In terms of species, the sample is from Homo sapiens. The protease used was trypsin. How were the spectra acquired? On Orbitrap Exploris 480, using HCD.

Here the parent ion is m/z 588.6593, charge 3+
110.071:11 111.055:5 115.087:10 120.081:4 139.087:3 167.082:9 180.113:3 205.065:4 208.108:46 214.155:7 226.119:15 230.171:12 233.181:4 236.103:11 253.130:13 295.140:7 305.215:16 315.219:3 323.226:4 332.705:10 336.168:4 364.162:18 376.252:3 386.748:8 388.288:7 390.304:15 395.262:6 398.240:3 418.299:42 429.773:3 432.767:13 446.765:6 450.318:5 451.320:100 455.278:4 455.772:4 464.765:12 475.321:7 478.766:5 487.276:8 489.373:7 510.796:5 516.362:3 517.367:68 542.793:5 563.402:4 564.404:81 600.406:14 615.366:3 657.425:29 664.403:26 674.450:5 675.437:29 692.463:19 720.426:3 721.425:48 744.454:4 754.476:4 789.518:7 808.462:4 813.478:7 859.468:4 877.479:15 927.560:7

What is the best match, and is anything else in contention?
(tmtpro)-LVM(ox)GSS(ph)PQLK(tmtpro) (99%)

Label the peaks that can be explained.
y1+ (451.320), y2+ (564.404), y3+ (692.463), y4+ (789.518), y4++ (395.262), y5++ (478.766), b1+ (418.299), b2+ (517.367), b3+ (664.403), b4+ (721.425), b5+ (808.462), y3-H2O+ (674.450), y3-NH3+ (675.437), y4-NH3++ (386.748), y5-H3PO4++ (429.773), b3-CH4SO+ (600.406), b4-CH4SO+ (657.425), b5-CH4SO+ (744.454), b6-H3PO4+ (877.479), a1+ (390.304), a2+ (489.373), internal M(ox)G (205.065), internal PQ (226.119), intact tag (305.215)

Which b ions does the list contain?
b1, b2, b3, b4 and b5.

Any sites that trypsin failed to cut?
No, none.

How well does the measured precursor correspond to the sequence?
The calculated value is m/z 588.6589, and the resulting error is +0.6 ppm.